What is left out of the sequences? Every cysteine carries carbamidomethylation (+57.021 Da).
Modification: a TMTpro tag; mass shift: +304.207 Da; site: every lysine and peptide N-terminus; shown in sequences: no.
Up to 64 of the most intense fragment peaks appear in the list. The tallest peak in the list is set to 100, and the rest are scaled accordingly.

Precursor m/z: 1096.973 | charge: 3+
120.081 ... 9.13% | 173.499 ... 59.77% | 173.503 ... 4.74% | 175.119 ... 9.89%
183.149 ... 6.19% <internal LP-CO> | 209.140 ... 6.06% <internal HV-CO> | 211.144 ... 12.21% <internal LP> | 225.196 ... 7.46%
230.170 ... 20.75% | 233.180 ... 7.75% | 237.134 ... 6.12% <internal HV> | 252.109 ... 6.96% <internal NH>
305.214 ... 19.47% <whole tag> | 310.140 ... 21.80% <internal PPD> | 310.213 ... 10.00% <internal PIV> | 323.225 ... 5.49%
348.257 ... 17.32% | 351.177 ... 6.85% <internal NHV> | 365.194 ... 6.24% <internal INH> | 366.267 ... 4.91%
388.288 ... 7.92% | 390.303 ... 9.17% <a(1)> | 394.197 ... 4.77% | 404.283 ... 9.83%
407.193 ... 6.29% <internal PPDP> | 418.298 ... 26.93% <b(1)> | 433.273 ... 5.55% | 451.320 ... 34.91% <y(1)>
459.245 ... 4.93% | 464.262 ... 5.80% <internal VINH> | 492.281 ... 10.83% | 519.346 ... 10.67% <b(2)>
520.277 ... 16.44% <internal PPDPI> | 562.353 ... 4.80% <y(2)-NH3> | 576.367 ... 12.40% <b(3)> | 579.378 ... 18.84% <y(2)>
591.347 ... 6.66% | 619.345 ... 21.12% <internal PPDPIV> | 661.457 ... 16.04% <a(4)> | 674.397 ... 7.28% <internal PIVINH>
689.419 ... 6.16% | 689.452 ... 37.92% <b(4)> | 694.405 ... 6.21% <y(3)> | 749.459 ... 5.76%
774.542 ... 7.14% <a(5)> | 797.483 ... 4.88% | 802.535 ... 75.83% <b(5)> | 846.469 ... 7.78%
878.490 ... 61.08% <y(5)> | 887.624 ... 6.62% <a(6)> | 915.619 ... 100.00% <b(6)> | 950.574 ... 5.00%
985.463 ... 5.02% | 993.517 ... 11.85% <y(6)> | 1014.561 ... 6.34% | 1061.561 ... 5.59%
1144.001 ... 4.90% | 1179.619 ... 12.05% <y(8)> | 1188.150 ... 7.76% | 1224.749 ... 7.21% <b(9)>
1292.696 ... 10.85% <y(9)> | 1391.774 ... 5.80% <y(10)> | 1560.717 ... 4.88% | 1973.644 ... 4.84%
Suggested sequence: LTGLLLPPDPIVINHVISVDPSDQK
Estimated confidence: firm, 99%
PTMs: only the fixed ones
Chemical formula: C138[13C]14H252N32[15N]4O43
Share of listed intensity explained: 70%
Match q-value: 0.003
Protein: SWI/SNF related, matrix associated, actin dependent regulator of chromatin, subfamily d, member 3 (Smarcd3, A0A8I5ZQQ2)
Taxon: Rattus norvegicus
Precursor neutral mass: 3287.897 Da
Residues the ladder does not order: P7-D9, P10-H15, S18-V19, P21-S22

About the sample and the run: In terms of species, the sample is from Rattus norvegicus. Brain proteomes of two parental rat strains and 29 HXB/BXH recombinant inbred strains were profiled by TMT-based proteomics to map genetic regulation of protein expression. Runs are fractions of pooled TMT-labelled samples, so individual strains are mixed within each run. Experimental condition: material: whole brain. Protein cleavage by trypsin. These are HCD spectra acquired on Orbitrap Fusion.